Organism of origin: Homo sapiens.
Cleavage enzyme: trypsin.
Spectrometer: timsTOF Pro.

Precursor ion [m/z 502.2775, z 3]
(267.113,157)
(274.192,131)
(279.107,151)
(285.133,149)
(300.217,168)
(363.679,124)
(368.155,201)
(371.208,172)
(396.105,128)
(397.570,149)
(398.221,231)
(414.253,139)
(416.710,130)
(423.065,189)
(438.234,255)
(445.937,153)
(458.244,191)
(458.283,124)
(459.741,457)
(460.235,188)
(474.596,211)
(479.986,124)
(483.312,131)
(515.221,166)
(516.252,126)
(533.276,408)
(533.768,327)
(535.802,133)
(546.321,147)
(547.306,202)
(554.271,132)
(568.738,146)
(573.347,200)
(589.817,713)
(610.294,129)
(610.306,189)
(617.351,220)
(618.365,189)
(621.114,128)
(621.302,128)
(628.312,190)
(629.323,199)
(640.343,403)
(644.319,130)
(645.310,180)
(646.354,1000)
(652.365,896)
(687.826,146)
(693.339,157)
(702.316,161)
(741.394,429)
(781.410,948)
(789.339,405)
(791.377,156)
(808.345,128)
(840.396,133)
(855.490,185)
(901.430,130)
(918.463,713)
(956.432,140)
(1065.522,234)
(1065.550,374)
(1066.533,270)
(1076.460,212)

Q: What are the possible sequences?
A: GGVILFHETLYQK 0.99

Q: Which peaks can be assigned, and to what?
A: 438.234 is y3, 652.365 is y5, 781.410 is y6, 918.463 is y7, 459.741 is y7^2, 1065.550 is y8, 533.276 is y8^2, 589.817 is y9^2, 646.354 is y10^2, 901.430 is y7-NH3, 368.155 is int HET, 398.221 is int LFH